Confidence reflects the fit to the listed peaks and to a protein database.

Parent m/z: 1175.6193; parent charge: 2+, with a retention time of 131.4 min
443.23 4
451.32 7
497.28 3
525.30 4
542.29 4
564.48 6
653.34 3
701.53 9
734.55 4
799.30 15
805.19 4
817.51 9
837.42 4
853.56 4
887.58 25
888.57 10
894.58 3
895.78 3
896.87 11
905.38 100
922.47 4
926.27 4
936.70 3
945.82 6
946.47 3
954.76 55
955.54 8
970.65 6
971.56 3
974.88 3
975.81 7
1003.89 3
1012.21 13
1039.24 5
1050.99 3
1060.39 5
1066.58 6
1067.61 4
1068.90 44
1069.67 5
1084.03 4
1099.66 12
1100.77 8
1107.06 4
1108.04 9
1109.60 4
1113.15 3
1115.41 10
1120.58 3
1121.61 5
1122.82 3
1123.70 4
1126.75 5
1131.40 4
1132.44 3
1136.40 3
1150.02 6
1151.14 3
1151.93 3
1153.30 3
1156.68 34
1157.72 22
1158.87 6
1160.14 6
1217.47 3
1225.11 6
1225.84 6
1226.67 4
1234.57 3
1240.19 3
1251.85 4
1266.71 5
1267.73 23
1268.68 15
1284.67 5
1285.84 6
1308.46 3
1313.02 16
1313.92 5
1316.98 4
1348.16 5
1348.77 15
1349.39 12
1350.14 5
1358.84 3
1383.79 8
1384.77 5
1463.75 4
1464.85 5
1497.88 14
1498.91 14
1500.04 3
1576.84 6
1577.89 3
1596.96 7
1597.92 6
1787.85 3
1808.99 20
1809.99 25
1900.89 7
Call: VDIDVPDVNVQGPDWHLK(+304.21) (secure)
Modified residues: a TMTpro tag on K18
Theoretical neutral mass: 2349.2290 Da
Mass error: -2.1 ppm
Explained intensity: 64%
Bond coverage: 15 of 17
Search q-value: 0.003
Protein match: Neuroblast differentiation-associated protein AHNAK (AHNAK, Q09666)
Residues: 2876-2893
Measured neutral mass: 2349.224 Da
Interpreted peaks: 451.32 y1; 564.48 y2; 701.53 y3; 887.58 y4; 1099.66 y6; 1156.68 y7; 1284.67 y8; 1383.79 y9; 1497.88 y10; 1596.96 y11; 799.30 y11^2; 1808.99 y13; 905.38 y13^2; 954.76 y14^2; 1012.21 y15^2; 1068.90 y16^2; 443.23 b4; 542.29 b5; 853.56 b8; 1066.58 b10; 1348.77 b13; 1463.75 b14; 1266.71 y8-H2O; 1267.73 y8-NH3; 1234.57 b12-NH3; 888.57 y4+i; 1067.61 b10+i; 1100.77 y6+i; 1157.72 y7+i; 1268.68 y8-NH3+i; 1384.77 y9+i; 1464.85 b14+i; 1498.91 y10+i; 1597.92 y11+i; 1809.99 y13+i

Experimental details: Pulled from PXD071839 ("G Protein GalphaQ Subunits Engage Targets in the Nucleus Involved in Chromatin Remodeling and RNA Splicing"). Source organism: Homo sapiens. Experimental condition: strain: HEK293A; material: cells; extract: streptavidin pulldown of biotinylated proteins; multiplexed conditions: Galphaq(Q209L)-TurboID, Galphaq(wild type)-TurboID, TurboID-CaaX control. The digesting enzyme was trypsin. The fragmentation method was CID, and the measurements were made on Orbitrap Fusion. Fragment masses are of low resolution, good to about 0.5 m/z.